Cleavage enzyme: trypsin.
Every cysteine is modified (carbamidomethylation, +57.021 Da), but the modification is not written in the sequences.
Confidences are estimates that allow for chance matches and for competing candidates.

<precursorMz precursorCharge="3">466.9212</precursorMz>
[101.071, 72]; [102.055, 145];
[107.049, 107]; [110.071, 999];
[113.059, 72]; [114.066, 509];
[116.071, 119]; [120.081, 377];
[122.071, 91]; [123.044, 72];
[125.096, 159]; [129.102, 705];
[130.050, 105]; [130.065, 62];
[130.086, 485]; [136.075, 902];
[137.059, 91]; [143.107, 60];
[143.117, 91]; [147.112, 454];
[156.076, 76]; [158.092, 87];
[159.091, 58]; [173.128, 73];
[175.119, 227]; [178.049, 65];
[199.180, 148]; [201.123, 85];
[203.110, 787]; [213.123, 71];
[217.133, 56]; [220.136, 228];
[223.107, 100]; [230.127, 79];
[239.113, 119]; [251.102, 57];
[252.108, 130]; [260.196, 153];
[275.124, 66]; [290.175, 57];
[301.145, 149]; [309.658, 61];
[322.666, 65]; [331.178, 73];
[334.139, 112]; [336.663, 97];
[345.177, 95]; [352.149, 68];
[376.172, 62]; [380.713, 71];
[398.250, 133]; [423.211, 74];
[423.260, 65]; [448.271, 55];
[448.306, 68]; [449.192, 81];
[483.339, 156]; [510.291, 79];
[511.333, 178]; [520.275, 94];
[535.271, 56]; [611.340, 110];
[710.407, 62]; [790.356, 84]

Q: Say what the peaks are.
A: 110.071 immonium H | 129.102 y(1)-H2O | 130.086 y(1)-NH3 | 136.075 immonium Y | 147.112 y(1) | 213.123 b(2)-NH3 | 260.196 y(2) | 301.145 b(5)-NH3^2+ | 309.658 b(5)^2+ | 334.139 int TSY-H2O | 336.663 b(6)-NH3^2+ | 345.177 b(6)^2+ | 352.149 int TSY | 376.172 int THH | 423.260 y(3) | 510.291 y(4) | 611.340 y(5) | 710.407 y(6)

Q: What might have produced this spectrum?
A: {"KTHHNAVTSYLK": "99%"}

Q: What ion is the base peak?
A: Ion: immonium H. m/z: 110.071. Corresponds to the immonium ion of histidine.